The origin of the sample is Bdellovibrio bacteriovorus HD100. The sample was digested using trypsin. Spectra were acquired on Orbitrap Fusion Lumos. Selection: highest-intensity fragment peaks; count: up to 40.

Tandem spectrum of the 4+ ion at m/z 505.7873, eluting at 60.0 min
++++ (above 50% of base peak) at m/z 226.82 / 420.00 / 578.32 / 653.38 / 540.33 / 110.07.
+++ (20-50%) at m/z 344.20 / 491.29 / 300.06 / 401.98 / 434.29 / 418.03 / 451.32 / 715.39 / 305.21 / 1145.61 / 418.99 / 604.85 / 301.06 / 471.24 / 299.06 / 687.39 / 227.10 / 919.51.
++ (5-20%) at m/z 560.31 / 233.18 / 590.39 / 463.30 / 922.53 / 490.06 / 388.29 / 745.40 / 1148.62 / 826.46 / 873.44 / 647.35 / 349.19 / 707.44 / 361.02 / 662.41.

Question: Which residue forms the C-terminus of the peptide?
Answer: It is lysine (K).

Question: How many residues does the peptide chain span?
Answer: A total of 11 residues.

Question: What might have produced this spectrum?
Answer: [TMTpro]-WSHPEPDFIRK[TMTpro], high, 99%

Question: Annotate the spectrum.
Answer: {"imm. H": 110.07, "PE internal": 227.10, "intact tag": 305.21, "b3-H2O++": 349.19, "y4++": 434.29, "y1": 451.32, "a1": 463.30, "b5++": 471.24, "b1": 491.29, "y6++": 540.33, "b2-H2O": 560.31, "b2": 578.32, "y2-NH3": 590.39, "y7++": 604.85, "y8++": 653.38, "a3": 687.39, "b3": 715.39}

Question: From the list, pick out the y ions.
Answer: y1, y4, y6, y7 and y8.

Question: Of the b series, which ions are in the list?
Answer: b1, b2, b3 and b5.